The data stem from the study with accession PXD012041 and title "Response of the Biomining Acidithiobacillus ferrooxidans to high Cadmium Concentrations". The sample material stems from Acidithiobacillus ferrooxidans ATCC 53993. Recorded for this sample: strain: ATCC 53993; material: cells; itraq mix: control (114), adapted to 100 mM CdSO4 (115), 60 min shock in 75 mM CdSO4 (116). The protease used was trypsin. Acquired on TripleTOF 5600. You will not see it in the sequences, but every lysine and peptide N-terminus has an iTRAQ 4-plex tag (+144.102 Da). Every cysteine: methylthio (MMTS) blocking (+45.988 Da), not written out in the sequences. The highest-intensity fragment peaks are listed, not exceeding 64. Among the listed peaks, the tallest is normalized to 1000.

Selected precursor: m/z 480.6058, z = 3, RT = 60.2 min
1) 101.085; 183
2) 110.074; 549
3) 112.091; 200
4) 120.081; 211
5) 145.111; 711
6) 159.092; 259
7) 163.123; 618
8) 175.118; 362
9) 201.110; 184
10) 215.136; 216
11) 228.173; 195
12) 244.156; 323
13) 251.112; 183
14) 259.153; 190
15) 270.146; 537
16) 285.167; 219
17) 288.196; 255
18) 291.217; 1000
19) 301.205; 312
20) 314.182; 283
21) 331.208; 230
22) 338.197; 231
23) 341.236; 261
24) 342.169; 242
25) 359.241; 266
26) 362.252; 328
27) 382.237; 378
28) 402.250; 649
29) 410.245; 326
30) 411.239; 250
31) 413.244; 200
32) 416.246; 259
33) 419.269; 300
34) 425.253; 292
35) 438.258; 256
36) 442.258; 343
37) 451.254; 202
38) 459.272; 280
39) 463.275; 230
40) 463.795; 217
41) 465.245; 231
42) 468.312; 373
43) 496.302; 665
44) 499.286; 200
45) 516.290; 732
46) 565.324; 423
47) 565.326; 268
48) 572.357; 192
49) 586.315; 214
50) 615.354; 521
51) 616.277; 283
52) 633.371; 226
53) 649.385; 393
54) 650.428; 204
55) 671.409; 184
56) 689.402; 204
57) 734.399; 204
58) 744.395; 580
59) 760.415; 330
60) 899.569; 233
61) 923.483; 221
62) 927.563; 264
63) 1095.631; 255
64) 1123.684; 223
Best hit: LTHSLEVGQVGR (near certain, 99%)
PTMs: only the fixed ones | Molecular formula: C59[13C]3H106N19[15N]O19 | Calculated monoisotopic mass: 1438.8014 Da | Precursor error: -4.1 ppm | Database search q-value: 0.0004 | Residues whose order the peaks leave open: L1-T2, S4-L5, V10-G11
Peak identities: 110.07 Imm-H, 175.12 y1, 314.18 y3-17, 331.21 y3, 341.24 b2-18, 359.24 b2, 459.27 y4, 468.31 a3, 496.30 b3, 516.29 y5, 565.32 b4-18, 615.35 y6, 744.40 y7